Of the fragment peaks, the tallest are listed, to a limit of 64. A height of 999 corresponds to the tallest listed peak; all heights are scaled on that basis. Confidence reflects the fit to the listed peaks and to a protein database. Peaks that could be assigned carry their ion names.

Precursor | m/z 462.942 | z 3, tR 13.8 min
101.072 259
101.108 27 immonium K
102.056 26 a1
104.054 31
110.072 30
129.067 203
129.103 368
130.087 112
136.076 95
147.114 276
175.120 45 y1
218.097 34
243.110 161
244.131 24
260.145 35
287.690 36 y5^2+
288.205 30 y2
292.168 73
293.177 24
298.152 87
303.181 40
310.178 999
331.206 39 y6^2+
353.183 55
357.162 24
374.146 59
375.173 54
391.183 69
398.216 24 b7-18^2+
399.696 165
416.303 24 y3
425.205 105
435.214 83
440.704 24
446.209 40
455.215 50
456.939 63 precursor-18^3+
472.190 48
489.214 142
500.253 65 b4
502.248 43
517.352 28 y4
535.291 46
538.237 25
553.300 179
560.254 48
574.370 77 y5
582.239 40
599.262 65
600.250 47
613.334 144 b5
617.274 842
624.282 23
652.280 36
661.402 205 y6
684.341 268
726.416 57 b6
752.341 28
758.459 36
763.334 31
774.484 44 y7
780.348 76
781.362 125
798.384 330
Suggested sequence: EDRVILSGTKLR (prob. 90%)
Modified residues: none
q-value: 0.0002
Source protein: sulfate adenylyltransferase (sat, A0A4P6HMC6)
Position in protein: 372-383
Residues the ladder does not order: E1-V4

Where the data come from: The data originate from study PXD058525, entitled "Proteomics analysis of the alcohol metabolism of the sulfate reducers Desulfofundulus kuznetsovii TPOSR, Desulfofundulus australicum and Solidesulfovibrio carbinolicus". Experimental condition: material: cells; genotype: wild type; treatment: electron donor: ethanol; dose: 20 mM; medium: sulfate basal medium with cobalt and vitamin B12; time: mid-exponential phase. Cleavage enzyme: trypsin. Acquired on Orbitrap Exploris 480 with HCD.